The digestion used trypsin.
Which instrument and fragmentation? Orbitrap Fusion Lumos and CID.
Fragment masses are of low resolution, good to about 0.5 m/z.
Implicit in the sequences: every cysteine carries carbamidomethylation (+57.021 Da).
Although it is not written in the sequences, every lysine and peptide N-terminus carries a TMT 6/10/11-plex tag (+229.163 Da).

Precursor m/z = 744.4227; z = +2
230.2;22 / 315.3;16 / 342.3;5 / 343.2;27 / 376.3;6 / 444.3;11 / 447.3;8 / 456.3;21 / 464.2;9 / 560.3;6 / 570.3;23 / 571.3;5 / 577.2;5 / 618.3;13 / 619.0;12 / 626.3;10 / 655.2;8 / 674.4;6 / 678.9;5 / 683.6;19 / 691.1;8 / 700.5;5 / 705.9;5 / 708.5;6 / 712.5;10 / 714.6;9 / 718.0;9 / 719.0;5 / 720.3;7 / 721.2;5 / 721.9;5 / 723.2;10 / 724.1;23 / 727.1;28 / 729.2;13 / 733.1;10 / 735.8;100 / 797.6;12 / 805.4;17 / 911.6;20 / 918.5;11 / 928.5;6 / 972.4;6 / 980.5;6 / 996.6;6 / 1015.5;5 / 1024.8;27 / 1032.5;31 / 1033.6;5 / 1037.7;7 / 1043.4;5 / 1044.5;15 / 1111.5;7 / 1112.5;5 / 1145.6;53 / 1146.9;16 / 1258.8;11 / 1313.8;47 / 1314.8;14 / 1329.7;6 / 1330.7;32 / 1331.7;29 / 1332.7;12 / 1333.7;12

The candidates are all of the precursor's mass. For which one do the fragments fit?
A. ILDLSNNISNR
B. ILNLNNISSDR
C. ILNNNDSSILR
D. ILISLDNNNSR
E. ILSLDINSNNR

It is B, ILNLNNISSDR.

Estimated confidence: secure, 99%
Fragment annotation:
315.3: a1
343.2: b1
447.3: y4-NH3
456.3: b2
464.2: y4
560.3: y5-NH3
570.3: b3
571.3: b3+i
577.2: y5
674.4: y6-NH3
683.6: b4
735.8: p-H2O²⁺
797.6: b5
805.4: y7
911.6: b6
918.5: y8
996.6: a7
1015.5: y9-NH3
1024.8: b7
1032.5: y9
1033.6: y9+i
1111.5: b8
1112.5: b8+i
1145.6: y10
1313.8: b10
1314.8: b10+i